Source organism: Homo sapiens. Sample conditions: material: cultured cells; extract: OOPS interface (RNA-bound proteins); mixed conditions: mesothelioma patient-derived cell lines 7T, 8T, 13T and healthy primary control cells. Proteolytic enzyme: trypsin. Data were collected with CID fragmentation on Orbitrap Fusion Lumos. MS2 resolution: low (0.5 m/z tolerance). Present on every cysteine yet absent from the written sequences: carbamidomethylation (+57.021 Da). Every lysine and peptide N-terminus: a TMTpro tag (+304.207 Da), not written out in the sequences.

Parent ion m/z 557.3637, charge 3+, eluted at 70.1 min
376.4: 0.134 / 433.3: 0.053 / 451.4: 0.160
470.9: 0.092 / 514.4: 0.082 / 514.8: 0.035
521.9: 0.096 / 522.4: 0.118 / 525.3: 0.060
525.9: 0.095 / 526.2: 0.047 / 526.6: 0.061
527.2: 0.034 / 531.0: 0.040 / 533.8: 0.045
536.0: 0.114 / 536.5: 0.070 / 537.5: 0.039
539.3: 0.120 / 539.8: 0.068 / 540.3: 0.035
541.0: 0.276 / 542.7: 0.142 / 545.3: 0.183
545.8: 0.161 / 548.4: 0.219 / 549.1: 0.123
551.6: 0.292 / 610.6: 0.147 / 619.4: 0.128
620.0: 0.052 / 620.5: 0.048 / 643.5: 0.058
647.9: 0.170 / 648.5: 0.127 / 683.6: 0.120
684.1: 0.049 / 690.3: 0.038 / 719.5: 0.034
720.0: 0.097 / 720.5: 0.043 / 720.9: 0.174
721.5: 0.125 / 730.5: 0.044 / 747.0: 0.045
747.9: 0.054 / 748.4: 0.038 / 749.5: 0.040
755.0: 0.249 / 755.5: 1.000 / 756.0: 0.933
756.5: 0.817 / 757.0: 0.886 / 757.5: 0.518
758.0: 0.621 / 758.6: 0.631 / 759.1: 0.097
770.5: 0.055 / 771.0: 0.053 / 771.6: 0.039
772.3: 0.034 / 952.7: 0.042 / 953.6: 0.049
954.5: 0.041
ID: AGPLSGKK, probability 90%
Mods: only the fixed ones; Calculated mass: 1669.0708 Da; Error: -0.9 ppm; Backbone bonds with an ion: 5 of 7; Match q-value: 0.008; Protein match: Probable ATP-dependent RNA helicase DDX5 (DDX5, P17844); Residues: 26-33; Observed mass: 1669.069 Da
Peak annotations: b1 = 376.4; y1 = 451.4; y3++ = 470.9; y4++ = 514.4; parent-H2O+++ = 551.6; b7++ or y6-H2O++ = 610.6; y6++ = 619.4; b4 = 643.5; y7++ = 647.9; b5 = 730.5